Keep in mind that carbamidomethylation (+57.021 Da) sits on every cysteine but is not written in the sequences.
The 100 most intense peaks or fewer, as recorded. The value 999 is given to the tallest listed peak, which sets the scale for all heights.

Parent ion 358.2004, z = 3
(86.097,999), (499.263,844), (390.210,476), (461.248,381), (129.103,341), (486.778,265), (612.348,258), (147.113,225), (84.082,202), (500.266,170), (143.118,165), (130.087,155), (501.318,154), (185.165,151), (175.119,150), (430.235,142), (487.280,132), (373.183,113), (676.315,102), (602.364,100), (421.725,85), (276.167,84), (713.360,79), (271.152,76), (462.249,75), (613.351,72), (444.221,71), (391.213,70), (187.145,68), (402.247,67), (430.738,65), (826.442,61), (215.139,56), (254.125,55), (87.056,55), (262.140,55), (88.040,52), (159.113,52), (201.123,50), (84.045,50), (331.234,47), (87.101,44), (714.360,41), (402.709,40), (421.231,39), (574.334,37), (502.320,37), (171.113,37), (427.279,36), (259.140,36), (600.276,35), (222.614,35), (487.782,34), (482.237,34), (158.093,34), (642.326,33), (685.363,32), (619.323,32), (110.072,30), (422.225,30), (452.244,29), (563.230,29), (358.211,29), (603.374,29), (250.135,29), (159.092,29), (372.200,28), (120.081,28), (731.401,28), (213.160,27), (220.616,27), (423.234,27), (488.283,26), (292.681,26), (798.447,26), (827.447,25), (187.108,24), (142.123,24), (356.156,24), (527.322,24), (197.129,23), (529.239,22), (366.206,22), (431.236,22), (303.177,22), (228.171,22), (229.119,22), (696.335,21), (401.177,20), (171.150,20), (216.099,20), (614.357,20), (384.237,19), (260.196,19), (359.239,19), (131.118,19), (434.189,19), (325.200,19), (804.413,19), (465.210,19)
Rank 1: NRIDIANTR (prob. 99%)
PTMs: none | Monoisotopic mass: 1071.5785 Da | Mass error: +0.8 ppm | Explained intensity: 52% | Cleavages seen: 7 of 8 | Taxon: Mus musculus | Observed mass: 1071.579 Da | Order not shown by the fragments: N1-R2
Explained peaks: 175.119 y1; 276.167 y2; 390.210 y3; 461.248 y4; 574.334 y5; 271.152 b2; 384.237 b3; 499.263 b4; 250.135 b4(2+); 612.348 b5; 158.093 y1-NH3; 259.140 y2-NH3; 372.200 y3-H2O; 373.183 y3-NH3; 444.221 y4-NH3; 222.614 y4-NH3(2+); 254.125 b2-NH3; 482.237 b4-NH3; 87.056 a1; 201.123 internal-ID-CO; 216.099 internal-NT; 229.119 internal-ID; 86.097 imm(L/I); 88.040 imm(D); 87.101 imm(L/I) iso1; 391.213 y3 iso1; 462.249 y4 iso1; 500.266 b4 iso1; 613.351 b5 iso1; 614.357 b5 iso2

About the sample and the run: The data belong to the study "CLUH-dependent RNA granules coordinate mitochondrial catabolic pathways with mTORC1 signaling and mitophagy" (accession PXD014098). Derived from Mus musculus. Conditions of this sample: material: primary hepatocytes; genotype: liver-specific Cluh knockout. Digest: trypsin. MS/MS on Q Exactive, fragmentation by HCD.